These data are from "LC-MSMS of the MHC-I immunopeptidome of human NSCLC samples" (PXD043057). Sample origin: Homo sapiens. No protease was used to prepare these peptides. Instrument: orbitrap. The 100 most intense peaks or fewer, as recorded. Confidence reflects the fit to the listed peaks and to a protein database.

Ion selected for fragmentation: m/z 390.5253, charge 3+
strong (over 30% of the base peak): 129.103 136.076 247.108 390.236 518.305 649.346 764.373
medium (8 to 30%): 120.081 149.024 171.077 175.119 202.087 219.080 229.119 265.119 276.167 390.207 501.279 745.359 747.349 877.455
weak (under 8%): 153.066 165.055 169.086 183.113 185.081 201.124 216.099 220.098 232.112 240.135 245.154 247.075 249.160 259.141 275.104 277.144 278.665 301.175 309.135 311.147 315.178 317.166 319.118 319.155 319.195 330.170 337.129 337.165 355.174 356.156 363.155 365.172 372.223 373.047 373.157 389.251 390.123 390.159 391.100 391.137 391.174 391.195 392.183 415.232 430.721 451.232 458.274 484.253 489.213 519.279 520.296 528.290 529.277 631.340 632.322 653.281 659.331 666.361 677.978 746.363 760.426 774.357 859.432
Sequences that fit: {"EYLDMKNTR": "high, 99%"}
Calculated mass: 1168.5547 Da
Share of listed intensity explained: 52%
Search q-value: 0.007
Source protein: Exocyst complex component 4 (EXOC4, Q96A65)
Protein positions: 399-407
Neutral mass: 1168.554 Da
Matched peaks:
imm. Y 136.076
y1 175.119
internal LD-CO 201.124
internal NT 216.099
internal DM-CO 219.080
internal LD 229.119
internal DM 247.075
y2-NH3 259.141
a2 265.119
b2-H2O 275.104
y2 276.167
internal YLD 392.183
y7-NH3++ 430.721
internal DMKN 489.213
y4-NH3 501.279
y4 518.305
y5-H2O 631.340
y5-NH3 632.322
y5 649.346
y6-NH3 747.349
y6 764.373
y7 877.455